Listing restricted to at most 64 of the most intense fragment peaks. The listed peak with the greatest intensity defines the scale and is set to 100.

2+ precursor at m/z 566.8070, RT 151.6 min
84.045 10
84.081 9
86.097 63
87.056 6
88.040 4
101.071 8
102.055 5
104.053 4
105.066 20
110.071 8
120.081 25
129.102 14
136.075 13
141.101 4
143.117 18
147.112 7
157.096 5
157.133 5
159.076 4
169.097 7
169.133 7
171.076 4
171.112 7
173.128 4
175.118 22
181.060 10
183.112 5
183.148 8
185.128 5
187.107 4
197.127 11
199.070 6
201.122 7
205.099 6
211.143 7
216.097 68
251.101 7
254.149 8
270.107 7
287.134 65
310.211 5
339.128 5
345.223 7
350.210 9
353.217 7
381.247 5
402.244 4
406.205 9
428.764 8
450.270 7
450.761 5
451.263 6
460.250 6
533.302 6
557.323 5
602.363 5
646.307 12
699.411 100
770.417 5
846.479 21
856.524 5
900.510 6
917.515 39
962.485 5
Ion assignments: y1 +R at 175.118, y3 +GL at 345.223, y4 +G at 402.244, y6 +SI at 602.363, y7 +P at 699.411, y7^2 at 350.210, y8 +F at 846.479, y9 +A at 917.515, b2 +SQ at 216.097, b3 +A at 287.134, b2-NH3 at 199.070, b3-NH3 at 270.107, internal IG-CO at 143.117, internal IG at 171.112, internal SI-CO at 173.128, internal SI-H2O at 183.112, internal SI at 201.122, Q-NH3 immonium at 84.045, L/I immonium at 86.097, Q immonium at 101.071, F immonium at 120.081
Interpretation: SQAFPSIGGLR (firm)
Calculated mass: 1131.6037 Da; Error: -3.7 ppm; Backbone bonds with an ion: 7 of 10; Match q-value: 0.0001; Observed mass: 1131.599 Da

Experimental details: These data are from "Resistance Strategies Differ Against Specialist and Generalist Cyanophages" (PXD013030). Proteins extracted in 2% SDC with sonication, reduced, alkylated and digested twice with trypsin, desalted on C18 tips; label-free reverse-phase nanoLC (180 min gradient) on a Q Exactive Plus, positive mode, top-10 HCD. Sample conditions: organism: Synechococcus; treatment: cyanophage infection. The proteins had been digested by trypsin. For these spectra the fragmentation method was HCD.